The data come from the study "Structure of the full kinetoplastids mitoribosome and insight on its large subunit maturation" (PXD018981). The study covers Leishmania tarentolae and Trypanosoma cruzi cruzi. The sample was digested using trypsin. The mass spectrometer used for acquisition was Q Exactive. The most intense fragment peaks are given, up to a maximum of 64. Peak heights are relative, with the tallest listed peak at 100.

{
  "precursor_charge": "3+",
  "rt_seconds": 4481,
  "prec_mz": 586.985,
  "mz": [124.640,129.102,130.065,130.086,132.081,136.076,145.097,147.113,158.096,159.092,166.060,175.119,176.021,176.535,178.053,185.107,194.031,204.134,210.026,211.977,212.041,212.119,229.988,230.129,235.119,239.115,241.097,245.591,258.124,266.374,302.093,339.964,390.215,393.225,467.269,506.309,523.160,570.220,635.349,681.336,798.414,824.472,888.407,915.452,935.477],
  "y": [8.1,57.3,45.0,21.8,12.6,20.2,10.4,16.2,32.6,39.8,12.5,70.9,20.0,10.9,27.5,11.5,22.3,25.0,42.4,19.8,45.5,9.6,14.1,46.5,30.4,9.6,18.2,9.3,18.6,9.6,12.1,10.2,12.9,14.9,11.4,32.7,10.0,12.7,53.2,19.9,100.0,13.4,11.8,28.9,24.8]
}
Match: KRLPNNTHYELFAR, very high, 99%
Formula: C79H123N25O21 | Calculated monoisotopic mass: 1757.9325 Da | Explained intensity: 32% | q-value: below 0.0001 | Measured neutral mass: 1757.933 Da
Peak labels: y(6)+ = 798.414 | y(1)+ = 175.119 | y(5)+ = 635.349 | y(4)+ = 506.309 | y(7)+ = 935.477 | Imm-Y = 136.076 | y(11)++ = 681.336 | y(3)+ = 393.225 | b(7)+ = 824.472